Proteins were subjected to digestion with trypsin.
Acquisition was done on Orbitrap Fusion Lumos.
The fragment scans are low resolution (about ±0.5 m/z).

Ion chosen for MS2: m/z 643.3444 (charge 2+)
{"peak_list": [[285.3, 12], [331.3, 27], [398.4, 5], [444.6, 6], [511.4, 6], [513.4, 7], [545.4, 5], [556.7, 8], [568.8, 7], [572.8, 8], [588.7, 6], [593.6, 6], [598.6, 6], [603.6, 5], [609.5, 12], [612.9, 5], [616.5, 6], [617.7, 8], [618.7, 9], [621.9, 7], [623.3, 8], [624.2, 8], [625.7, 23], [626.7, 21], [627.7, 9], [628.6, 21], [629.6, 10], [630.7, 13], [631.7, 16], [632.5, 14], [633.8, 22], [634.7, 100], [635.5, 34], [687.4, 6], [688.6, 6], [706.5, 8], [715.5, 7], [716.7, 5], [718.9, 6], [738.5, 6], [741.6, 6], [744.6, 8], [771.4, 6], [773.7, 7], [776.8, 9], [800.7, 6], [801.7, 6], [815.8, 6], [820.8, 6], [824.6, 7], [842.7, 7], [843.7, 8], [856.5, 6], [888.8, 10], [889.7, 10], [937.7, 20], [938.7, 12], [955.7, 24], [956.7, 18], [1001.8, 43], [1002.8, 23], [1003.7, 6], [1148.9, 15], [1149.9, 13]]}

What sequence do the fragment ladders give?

The precursor is at m/z 643.3444, its charge is 2+, and its neutral mass is 1284.674 Da.

From a start of water plus a proton (19.018), the y ions read from the C-terminal end:
y ion 331.3: +312.3 = a mass that would fit R + R
y ion 444.6: +113.3 = L/I
y ion 545.4: +100.8 = T
y ion 773.7: +228.3 = a gap, perhaps D + L/I, or E + V, or M + P, or N + N
y ion 888.8: +115.1 = D
y ion 1001.8: +113.0 = L/I
y ion 1148.9: +147.1 = F
From the final y ion to the full peptide (MH+): 136.8 = H

For the b series, read from the N-terminus and start from a proton (1.007):
b2 285.3: +284.3 = a gap, perhaps F + H, or H + M(+15.99), or K/Q + R
b3 398.4: +113.1 = L/I
b4 513.4: +115.0 = D
b5 628.6: +115.2 = D
b6 741.6: +113.0 = L/I
b7 842.7: +101.1 = T
b8 955.7: +113.0 = L/I
From the final b ion to the whole peptide (MH+ minus water): 312.0 = a mass that would fit R + R

Combined: HFLDDLTL[gap 312.3]. These steps give only the mass of each gap. Each L may be isoleucine.

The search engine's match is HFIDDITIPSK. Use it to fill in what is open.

312.3: PSK, 312.180 by calculation
Calculated mass 1284.671 Da; observed 1284.674 Da.

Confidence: 0.99
Peak identities: 285.3 -> b2; 331.3 -> y3; 398.4 -> b3; 444.6 -> y4; 513.4 -> b4; 545.4 -> y5; 628.6 -> b5; 629.6 -> b5 M+1; 634.7 -> precursor-H2O++; 741.6 -> b6; 773.7 -> y7; 824.6 -> b7-H2O; 842.7 -> b7; 888.8 -> y8; 937.7 -> b8-H2O; 938.7 -> b8-H2O M+1; 955.7 -> b8; 956.7 -> b8 M+1; 1001.8 -> y9; 1002.8 -> y9 M+1; 1148.9 -> y10; 1149.9 -> y10 M+1